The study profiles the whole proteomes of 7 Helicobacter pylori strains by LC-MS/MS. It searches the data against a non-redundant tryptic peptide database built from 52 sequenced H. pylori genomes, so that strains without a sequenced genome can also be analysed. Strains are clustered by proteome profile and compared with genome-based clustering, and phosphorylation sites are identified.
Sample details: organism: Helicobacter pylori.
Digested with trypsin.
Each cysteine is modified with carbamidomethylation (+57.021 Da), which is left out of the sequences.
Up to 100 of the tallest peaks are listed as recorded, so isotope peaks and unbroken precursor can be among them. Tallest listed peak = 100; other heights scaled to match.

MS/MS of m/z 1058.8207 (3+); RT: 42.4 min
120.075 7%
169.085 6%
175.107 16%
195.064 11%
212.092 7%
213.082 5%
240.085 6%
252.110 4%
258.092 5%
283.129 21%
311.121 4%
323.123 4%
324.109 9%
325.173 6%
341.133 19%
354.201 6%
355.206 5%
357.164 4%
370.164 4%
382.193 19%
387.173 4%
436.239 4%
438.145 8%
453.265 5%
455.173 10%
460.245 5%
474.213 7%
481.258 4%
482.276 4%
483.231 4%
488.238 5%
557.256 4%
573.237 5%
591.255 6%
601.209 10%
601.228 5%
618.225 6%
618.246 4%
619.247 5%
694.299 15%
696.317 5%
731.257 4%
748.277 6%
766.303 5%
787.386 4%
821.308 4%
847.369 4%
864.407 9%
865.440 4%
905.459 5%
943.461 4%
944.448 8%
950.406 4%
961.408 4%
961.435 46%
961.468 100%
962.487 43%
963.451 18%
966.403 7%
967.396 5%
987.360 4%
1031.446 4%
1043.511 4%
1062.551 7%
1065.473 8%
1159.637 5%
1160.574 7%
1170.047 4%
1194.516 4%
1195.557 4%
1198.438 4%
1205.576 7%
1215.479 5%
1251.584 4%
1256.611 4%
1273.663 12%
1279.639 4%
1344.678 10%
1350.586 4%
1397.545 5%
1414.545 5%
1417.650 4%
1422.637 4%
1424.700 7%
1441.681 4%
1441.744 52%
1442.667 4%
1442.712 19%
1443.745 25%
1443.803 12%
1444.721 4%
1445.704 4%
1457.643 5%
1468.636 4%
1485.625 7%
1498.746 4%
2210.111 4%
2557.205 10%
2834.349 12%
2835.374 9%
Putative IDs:
  NPENYFAEVEQAAFTPANVVPGIGYSPDR and a sodium ion in place of a proton (+21.982 Da), position not fixed by the fragments, 90%
Ion assignments: 961.468 -> y(9) | 1441.744 -> y(14) | 962.487 -> y(9) isotope | 341.133 -> b(3) | 694.299 -> y(6) | 2834.349 -> y(26) | 1273.663 -> y(12) | 2557.205 -> y(24) | 1344.678 -> y(13) | 455.173 -> b(4) | 864.407 -> y(8) | 2835.374 -> y(26) isotope | 324.109 -> b(3)-NH3 | 438.145 -> b(4)-NH3 | 944.448 -> y(9)-NH3 | 1485.625 -> b(13) | 474.213 -> y(4) | 1424.700 -> y(14)-NH3 | 1205.576 -> y(23)++ | 748.277 -> b(6)-NH3 | 1215.479 -> b(10) | 1397.545 -> b(12)-NH3 | 213.082 -> internal PD | 488.238 -> internal PGIGY | 1159.637 -> y(11) | 601.228 -> b(5)-NH3 | 1414.545 -> b(12) | 1256.611 -> y(12)-NH3 | 481.258 -> y(9)++ | 370.164 -> y(3)-NH3 | 943.461 -> y(9)-H2O | 1417.650 -> y(26)++ | 1170.047 -> y(22)++ | 2210.111 -> y(21) | 1043.511 -> y(10)-NH3 | 1468.636 -> b(13)-NH3 | 323.123 -> b(3)-H2O | 618.246 -> b(5) | 847.369 -> y(8)-NH3 | 1198.438 -> b(10)-NH3